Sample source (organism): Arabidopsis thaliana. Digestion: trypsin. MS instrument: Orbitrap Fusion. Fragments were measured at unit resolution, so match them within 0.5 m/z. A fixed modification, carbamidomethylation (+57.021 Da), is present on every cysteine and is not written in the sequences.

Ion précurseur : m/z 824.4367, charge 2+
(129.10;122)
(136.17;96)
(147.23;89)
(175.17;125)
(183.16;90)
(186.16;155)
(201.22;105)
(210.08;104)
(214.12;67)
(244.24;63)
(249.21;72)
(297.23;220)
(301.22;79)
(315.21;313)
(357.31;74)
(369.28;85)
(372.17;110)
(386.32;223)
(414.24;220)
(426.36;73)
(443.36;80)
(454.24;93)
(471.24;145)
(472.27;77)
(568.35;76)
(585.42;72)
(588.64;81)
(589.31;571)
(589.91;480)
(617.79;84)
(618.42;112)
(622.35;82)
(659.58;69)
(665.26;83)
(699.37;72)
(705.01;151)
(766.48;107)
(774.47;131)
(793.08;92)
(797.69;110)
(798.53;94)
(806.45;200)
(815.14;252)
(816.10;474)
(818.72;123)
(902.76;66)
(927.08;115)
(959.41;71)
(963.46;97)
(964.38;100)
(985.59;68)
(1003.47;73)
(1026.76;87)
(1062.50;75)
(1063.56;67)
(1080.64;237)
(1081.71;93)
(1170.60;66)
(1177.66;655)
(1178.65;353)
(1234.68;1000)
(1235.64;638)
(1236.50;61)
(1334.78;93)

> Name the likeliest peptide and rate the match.
1. VTNVGPPSSVYTATVR (0.99)

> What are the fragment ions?
immonium Y (136.17), y1 (175.17), b2-H2O (183.16), b2 (201.22), b3-H2O (297.23), b3 (315.21), y3-H2O (357.31), a4 (386.32), b4 (414.24), a5 (443.36), b5-NH3 (454.24), b5 (471.24), b6 (568.35), y11^2 (589.31), y12^2 (617.79), b7 (665.26), y10-H2O (1062.50), y10 (1080.64), y10 isotope (1081.71), y11 (1177.66), y11 isotope (1178.65), y12 (1234.68), y12 isotope (1235.64)

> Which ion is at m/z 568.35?
m/z 568.35: b6, the first 6 residues (VTNVGP), charge 1+.

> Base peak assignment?
The m/z 1234.68 peak is y12, meaning the last 12 residues (GPPSSVYTATVR), charge 1+.